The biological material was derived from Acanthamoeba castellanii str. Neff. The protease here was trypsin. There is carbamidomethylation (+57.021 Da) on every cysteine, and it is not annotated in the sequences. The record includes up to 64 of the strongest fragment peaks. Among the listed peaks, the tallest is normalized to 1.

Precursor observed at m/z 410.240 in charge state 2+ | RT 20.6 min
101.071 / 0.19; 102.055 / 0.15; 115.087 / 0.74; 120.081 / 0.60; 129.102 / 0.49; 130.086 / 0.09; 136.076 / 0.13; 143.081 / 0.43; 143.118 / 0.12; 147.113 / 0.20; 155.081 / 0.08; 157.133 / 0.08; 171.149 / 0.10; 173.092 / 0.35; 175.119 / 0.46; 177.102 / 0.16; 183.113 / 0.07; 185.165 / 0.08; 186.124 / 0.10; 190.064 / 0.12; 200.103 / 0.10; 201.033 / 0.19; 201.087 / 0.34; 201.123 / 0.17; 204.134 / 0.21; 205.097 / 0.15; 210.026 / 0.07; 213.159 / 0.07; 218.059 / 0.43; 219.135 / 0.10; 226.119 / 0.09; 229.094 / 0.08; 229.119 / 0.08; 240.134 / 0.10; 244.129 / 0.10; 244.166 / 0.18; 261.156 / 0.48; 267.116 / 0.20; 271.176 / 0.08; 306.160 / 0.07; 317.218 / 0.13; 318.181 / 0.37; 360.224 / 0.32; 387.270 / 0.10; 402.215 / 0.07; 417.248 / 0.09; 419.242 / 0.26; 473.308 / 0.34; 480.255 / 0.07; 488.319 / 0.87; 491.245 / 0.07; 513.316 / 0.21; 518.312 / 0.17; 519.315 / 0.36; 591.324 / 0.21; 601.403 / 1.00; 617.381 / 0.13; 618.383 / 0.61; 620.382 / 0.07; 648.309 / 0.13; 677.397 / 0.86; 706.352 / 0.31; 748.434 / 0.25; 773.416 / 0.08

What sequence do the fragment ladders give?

Precursor m/z 410.240 at 2+ works out to 818.465 Da neutral mass.

In the y series, reading runs from the C-terminus and begins at water plus a proton (19.018):
y1 147.113: +128.095 = K
y2 261.156: +114.043 = N
y3 360.224: +99.068 = V
y4 473.308: +113.084 = L/I
y5 620.382: +147.074 = F
y6 677.397: +57.015 = G
y7 748.434: +71.037 = A
What remains between the final y ion and the whole peptide (MH+)? 71.04 = A

b series, read from the N-terminus, starting from a proton (1.007):
b2 143.081: +142.074 = perhaps A + A
b3 200.103: +57.022 = G

The matched peptide is AAGFLVNK, calculated mass 818.465 Da. The steps do not tell L from I, so the letters chosen there are not shown by the ladders.

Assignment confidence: 0.99
Peaks accounted for: 147.113 -> y1, 261.156 -> y2, 360.224 -> y3, 473.308 -> y4, 620.382 -> y5, 677.397 -> y6, 748.434 -> y7, 143.081 -> b2, 200.103 -> b3, 129.102 -> y1-18, 130.086 -> y1-17, 244.129 -> y2-17, 115.087 -> a2, 318.181 -> internal-GFL, 417.248 -> internal-GFLV, 120.081 -> imm F